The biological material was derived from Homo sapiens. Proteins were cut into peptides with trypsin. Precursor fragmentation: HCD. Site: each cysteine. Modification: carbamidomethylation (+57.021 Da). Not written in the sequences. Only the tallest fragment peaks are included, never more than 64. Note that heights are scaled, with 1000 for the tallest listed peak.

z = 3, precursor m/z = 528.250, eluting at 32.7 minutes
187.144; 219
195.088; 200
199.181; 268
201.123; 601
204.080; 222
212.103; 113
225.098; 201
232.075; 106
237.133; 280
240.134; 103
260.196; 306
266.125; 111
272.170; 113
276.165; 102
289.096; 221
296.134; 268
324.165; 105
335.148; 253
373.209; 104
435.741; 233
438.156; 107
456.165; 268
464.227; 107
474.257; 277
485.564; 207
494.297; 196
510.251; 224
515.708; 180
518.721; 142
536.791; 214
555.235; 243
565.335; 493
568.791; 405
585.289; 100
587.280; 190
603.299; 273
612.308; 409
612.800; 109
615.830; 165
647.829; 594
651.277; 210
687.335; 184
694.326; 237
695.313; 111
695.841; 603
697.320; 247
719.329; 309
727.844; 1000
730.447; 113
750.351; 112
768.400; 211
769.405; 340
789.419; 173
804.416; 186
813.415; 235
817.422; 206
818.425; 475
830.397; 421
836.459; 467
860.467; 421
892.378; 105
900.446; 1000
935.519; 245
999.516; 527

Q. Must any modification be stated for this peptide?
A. Yes, oxidation on M10.

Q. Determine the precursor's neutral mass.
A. Multiplying (m/z − 1.00728) by 3 gives a neutral mass of 1581.728 Da.

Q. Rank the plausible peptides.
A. {"GACASHVSTM[+15.9949]ASFLK": 0.99}

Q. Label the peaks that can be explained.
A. {"260.196": "y2", "289.096": "b3", "296.134": "int. ASH", "324.165": "int. SHV", "456.165": "int. CASH", "485.564": "y13(3+)", "494.297": "y4", "536.791": "y10-CH4SO(2+)", "565.335": "y5", "568.791": "y10(2+)", "603.299": "y11-H2O(2+)", "612.308": "y11(2+)", "615.830": "y12-CH4SO(2+)", "647.829": "y12(2+)", "695.841": "y13-CH4SO(2+)", "719.329": "y13-NH3(2+)", "727.844": "y13(2+)", "813.415": "y7", "900.446": "y8", "935.519": "y9-CH4SO", "999.516": "y9"}